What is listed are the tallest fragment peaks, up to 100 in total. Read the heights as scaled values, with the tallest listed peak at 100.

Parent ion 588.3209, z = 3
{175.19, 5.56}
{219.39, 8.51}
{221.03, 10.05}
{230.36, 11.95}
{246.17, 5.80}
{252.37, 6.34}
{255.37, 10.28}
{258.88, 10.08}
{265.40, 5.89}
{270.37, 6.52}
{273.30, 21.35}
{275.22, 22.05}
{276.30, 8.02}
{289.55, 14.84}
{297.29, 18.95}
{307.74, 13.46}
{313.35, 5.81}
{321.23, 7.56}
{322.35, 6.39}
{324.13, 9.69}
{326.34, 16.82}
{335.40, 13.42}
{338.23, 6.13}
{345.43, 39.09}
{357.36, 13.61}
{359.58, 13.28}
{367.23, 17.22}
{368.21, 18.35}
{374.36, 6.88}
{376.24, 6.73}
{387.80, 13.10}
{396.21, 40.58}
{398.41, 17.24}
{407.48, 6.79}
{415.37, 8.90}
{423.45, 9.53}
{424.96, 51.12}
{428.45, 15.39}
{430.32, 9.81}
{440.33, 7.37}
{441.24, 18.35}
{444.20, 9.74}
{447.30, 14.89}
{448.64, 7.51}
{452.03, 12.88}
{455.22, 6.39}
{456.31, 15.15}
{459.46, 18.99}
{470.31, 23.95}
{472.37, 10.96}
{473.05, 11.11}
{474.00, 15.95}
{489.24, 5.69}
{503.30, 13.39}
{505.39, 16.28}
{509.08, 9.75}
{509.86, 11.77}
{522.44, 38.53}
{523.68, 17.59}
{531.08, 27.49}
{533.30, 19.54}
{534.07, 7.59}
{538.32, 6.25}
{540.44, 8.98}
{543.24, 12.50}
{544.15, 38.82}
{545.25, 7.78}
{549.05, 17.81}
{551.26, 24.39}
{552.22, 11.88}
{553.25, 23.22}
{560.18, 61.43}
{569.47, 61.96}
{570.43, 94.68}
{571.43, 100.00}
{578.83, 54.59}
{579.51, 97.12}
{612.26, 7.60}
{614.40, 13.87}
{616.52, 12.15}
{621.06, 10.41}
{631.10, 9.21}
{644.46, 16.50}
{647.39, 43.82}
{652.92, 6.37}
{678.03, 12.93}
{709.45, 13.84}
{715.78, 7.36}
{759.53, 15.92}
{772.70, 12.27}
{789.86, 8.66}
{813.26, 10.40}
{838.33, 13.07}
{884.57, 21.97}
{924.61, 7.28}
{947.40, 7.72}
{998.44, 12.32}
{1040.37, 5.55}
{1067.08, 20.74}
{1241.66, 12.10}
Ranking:
#1 SVIGLPGAGFDGIGLYAR (prob. 0.90)
PTMs: none
Precursor error: -0.3 ppm
Bonds covered: 8 of 17
Observed mass: 1761.941 Da
Peak assignments:
y(5)	579.51
y(11)^2+	570.43
y(13)^2+	647.39
y(4)	522.44
b(5)	470.31
y(4)-NH3	505.39
b(16)^2+	759.53
b(4)	357.36
b(15)^2+	678.03
b(14)	1241.66
y(2)	246.17
y(1)	175.19

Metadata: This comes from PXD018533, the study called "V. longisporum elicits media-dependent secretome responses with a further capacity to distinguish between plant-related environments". The sample was taken from Verticillium longisporum. Digested with trypsin. Note that the data were acquired on LTQ Orbitrap Velos with CID fragmentation. Fragment tolerance: 0.5 m/z.